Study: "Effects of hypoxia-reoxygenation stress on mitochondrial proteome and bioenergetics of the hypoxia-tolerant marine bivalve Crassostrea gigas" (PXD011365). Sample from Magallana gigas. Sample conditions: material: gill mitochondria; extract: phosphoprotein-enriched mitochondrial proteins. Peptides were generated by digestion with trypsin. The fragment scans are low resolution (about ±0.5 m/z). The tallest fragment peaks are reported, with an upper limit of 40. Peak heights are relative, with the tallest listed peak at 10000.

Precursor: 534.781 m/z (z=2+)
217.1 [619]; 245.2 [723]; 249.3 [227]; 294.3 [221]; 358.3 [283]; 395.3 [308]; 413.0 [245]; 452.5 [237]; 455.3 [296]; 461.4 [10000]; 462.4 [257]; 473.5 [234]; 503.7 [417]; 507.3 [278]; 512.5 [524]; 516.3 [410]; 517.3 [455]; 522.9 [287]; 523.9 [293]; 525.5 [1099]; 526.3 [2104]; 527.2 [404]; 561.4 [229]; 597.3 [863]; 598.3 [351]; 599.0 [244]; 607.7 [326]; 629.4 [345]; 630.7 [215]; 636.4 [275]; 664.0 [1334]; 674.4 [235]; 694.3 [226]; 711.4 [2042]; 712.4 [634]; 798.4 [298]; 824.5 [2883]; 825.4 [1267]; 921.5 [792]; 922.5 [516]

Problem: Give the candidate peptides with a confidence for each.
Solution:
  FPLNAMFTK (confidence 99%)

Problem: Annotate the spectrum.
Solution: 217.1 a2+; 245.2 b2+; 358.3 b3+; 395.3 y3+; 455.3 b4-NH3+; 461.4 y8++; 597.3 y5+; 598.3 y5+ isotope; 674.4 b6+; 694.3 y6-NH3+; 711.4 y6+; 712.4 y6+ isotope; 824.5 y7+; 825.4 y7+ isotope; 921.5 y8+; 922.5 b8+

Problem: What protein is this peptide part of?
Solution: Actin-related protein 2/3 complex subunit 3 (CGI_10024321, K1QPZ1), residues 115 to 123 (shared; other genes: 4).

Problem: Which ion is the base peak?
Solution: At m/z 461.4 the ion is y8++, which denotes the last 8 residues (PLNAMFTK), charge 2+.